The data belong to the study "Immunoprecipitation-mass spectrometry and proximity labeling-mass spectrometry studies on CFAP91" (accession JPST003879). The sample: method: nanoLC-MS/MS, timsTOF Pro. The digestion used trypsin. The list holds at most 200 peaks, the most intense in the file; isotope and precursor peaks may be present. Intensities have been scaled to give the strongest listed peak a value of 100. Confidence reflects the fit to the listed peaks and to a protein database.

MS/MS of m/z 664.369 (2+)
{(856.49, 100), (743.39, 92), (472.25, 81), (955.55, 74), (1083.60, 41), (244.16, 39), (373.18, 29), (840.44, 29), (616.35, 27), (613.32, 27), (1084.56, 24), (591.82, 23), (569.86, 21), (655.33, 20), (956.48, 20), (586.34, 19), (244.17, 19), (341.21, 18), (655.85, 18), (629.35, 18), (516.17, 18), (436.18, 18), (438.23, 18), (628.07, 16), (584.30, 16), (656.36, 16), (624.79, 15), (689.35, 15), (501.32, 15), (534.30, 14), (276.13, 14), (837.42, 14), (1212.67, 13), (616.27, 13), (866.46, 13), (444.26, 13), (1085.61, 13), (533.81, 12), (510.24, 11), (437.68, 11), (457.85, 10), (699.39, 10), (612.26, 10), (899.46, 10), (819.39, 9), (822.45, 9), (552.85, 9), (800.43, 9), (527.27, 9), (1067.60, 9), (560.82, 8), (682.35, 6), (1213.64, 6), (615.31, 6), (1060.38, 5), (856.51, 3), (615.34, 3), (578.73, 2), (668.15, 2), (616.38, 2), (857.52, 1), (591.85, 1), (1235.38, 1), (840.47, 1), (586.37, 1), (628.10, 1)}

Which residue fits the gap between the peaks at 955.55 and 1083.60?
Peak-to-peak difference 128.05; matches glutamine (Q), residue mass 128.06.

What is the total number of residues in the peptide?
12 amino acid residues.

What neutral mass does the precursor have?
1326.723 Da, from (m/z − 1.00728) × 2.

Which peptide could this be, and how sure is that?
PFQVINEAGKPK
Match probability: 0.99

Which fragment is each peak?
y2 (244.16); internal-QVI (341.21); b3 (373.18); a4 (444.26); b4 (472.25); y10-NH3(2+) (533.81); y6 (629.35); precursor-NH3(2+) (655.85); precursor-NH3(2+)+i (656.36); b6-NH3 (682.35); b6 (699.39); y7 (743.39); y8 (856.49); b8 (899.46); y9 (955.55); b9 (956.48); y10 (1083.60); b10 (1084.56); y11-H2O (1212.67); y11-NH3 (1213.64)